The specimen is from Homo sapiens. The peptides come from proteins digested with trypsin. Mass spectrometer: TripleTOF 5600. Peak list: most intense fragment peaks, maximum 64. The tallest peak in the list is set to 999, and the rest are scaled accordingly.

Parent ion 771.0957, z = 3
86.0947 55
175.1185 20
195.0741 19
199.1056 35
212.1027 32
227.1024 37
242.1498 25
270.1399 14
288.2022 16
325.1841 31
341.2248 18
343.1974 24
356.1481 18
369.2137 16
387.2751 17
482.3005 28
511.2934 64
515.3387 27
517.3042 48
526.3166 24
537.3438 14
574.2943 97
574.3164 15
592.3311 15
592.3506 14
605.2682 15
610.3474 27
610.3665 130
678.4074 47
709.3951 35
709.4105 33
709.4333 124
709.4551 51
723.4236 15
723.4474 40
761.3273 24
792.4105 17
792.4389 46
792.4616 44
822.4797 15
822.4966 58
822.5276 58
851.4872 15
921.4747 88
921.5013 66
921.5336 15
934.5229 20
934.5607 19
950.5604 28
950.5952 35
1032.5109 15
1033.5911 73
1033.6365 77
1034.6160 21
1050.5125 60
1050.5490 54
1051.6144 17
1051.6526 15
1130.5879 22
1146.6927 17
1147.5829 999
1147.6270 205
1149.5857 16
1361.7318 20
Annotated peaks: 175.1185 is y1; 288.2022 is y2; 387.2751 is y3; 515.3387 is y4; 792.4389 is y6; 921.4747 is y7; 1050.5125 is y8; 1147.5829 is y9; 574.2943 is y9²⁺; 1361.7318 is y11; 369.2137 is b4; 482.3005 is b5; 610.3474 is b6; 709.4333 is b7; 822.4966 is b8; 950.5604 is b9; 1051.6144 is b10; 1032.5109 is y8-H2O; 592.3506 is b6-H2O; 1033.5911 is b10-H2O; 1146.6927 is b11-H2O; 227.1024 is int PE; 242.1498 is int LQ; 343.1974 is int TLQ; 356.1481 is int PEE; 86.0947 is imm(L/I)
Candidates:
  VPATLQVLQTLPEENYQVLR (99%)
Mods: none
Formula: C104H171N27O32
Mass error: +3.0 ppm
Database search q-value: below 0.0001
Taxon: Homo sapiens
Neutral mass: 2310.265 Da
Stretches of unproven order: V1-T4, N15-Y16